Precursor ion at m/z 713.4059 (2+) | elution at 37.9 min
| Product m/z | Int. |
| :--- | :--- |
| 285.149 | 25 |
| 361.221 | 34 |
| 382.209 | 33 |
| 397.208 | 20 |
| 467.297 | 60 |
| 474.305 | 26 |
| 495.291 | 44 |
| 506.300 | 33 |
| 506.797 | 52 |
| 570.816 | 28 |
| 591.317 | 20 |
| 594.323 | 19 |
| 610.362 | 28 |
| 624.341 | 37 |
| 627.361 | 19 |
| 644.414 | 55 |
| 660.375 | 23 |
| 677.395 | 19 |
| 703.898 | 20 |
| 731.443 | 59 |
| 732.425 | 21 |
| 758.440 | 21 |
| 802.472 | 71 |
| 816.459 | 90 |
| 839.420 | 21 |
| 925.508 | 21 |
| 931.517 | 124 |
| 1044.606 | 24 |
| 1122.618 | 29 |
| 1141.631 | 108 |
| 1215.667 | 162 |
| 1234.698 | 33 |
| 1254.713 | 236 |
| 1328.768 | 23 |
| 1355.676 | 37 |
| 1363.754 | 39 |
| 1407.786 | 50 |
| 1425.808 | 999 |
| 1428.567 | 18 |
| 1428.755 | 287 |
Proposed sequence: PLGGGIEASGLLVSR
ID confidence: confident
Could also be: none
Calculated monoisotopic mass: 1424.7987 Da
Mass error: -1.0 ppm
Intensity explained: 62%
Bond coverage: 10 of 14
Residues whose order the peaks leave open: V13-R15
Marked peaks:
361.221: y3
474.305: y4
644.414: y6
731.443: y7
802.472: y8
931.517: y9
1044.606: y10
1215.667: y13
1328.768: y14
382.209: b5
495.291: b6
624.341: b7
839.420: b10
1141.631: y12-NH3
570.816: y12-H2O 2+
467.297: a6
1425.808: precursor

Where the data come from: The sample was prepared from Caulobacter vibrioides NA1000. Recorded for this sample: strain: NA1000; material: whole cells. The protease here was trypsin. Acquisition was done on timsTOF Pro.